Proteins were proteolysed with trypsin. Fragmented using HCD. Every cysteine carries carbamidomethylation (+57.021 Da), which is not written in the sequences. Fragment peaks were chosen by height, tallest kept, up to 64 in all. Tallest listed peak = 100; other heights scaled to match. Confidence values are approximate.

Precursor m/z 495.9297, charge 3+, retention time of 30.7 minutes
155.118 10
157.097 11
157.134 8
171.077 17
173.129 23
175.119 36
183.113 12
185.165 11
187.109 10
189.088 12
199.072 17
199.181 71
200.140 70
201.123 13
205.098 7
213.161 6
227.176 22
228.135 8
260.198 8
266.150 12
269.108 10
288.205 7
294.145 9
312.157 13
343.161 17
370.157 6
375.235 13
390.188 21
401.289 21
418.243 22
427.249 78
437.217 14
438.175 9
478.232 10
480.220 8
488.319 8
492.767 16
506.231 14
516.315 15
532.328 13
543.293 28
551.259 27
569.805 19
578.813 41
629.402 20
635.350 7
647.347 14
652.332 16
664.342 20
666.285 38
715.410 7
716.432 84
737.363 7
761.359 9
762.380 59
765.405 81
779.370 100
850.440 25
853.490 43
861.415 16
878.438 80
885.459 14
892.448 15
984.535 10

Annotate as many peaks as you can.
175.12: y1
189.09: a2
199.07: b2-18
288.21: y2
312.16: b3-18
370.16: int. TMH
401.29: y3
418.24: y7-18^2
427.25: y7^2
492.77: y8^2
516.32: y4
543.29: y9^2
569.81: y10-18^2
578.81: y10^2
629.40: y5
635.35: y11^2
716.43: y6
853.49: y7
984.54: y8

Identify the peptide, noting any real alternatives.
1. ESLATMHSLDIIR, probability 99%

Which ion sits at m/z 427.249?
What appears at m/z 427.249 is y7^2, namely the last 7 residues (HSLDIIR), charge 2+.